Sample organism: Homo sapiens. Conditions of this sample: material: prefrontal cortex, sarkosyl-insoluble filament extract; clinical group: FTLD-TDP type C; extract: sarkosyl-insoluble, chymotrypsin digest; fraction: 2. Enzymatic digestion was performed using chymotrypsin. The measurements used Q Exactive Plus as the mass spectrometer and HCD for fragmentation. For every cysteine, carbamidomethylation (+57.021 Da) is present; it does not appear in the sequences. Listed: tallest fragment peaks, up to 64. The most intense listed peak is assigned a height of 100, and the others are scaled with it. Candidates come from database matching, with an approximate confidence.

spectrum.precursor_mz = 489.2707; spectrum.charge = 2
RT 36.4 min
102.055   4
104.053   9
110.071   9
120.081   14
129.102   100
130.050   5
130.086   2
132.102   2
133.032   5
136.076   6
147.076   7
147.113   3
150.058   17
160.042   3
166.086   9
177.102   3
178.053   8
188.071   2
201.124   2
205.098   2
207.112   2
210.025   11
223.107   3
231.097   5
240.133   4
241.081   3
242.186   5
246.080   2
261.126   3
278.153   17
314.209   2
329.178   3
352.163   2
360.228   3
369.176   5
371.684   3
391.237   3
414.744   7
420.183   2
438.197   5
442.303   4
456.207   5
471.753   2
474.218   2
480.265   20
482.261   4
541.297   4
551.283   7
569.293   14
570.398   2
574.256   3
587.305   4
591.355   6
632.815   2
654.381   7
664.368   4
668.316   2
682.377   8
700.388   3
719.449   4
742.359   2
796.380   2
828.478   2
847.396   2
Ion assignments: 150.058: y1 +M; 278.153: y2 +K; 391.237: y3 +I; 591.355: y5 +SI; 719.449: y6 +K; 360.228: y6++; 474.218: b4; 587.305: b5 +I; 700.388: b6 +I; 828.478: b7 +K; 414.744: b7++; 261.126: y2-NH3; 241.081: b2-H2O; 369.176: b3-H2O; 456.207: b4-H2O; 569.293: b5-H2O; 682.377: b6-H2O; 102.055: a1; 231.097: a2; 480.265: prec-H2O++; 314.209: int(SII); 442.303: int(KSII); 104.053: immonium M
Candidate: EEKSIIKM
Estimated confidence: 99%
Modifications: none
Chemical formula: C42H76N10O14S
Calculated monoisotopic mass: 976.5263 Da
Precursor mass error: +0.5 ppm
Share of listed intensity explained: 36%
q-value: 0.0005
Source protein: Sterol carrier protein 2 (SCP2, P22307)
Organism: Homo sapiens
Neutral mass: 976.527 Da
Order not shown by the fragments: none